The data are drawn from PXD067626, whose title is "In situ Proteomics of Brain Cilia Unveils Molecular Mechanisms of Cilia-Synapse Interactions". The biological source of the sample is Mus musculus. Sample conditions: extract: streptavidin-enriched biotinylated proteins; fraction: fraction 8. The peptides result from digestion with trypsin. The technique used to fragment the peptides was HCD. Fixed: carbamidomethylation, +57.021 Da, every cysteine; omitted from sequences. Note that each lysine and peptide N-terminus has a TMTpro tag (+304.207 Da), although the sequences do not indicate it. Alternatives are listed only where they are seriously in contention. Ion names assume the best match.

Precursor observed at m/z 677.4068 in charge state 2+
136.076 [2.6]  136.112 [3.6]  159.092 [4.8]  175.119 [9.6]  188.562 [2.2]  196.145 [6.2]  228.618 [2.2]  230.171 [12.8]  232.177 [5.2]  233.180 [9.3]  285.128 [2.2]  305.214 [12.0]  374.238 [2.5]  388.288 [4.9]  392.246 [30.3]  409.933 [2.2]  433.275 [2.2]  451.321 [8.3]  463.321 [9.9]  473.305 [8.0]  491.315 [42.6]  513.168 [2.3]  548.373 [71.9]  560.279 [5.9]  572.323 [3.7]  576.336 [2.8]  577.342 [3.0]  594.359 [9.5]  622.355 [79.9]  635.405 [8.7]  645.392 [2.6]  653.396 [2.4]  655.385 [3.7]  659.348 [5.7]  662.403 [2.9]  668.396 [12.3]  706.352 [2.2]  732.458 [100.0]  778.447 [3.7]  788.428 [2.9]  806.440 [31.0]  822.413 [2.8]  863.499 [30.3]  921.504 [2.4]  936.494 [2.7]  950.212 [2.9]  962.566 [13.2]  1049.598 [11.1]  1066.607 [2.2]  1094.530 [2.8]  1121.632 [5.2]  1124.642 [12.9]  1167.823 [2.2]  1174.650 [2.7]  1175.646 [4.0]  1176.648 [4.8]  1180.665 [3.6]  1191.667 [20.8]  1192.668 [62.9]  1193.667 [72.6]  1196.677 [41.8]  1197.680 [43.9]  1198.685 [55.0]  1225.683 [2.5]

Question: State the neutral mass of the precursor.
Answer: The value is 1352.799 Da, the product of (m/z − 1.00728) and 2.

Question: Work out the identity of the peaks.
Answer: y1 (451.32); y2 (548.37); y3 (635.41); y4 (732.46); y5 (863.50); y6 (962.57); b1 (392.25); b2 (491.32); b3 (622.36); b5 (806.44); b2-H2O (473.31); b5-H2O (788.43); a2 (463.32); a3 (594.36); a5 (778.45); p-H2O++ (668.40); cleaved tag (305.21)

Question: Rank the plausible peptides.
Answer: SVMPSPK
Match probability: 0.99

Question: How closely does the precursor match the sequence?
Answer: Calculated m/z: 677.4064; error: +0.5 ppm.

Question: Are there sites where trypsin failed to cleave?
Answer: Count: 0.

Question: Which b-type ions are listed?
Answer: b1, b2, b3 and b5.

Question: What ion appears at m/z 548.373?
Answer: Assignment for m/z 548.373: y2, i.e. the last 2 residues (PK), charge 1+.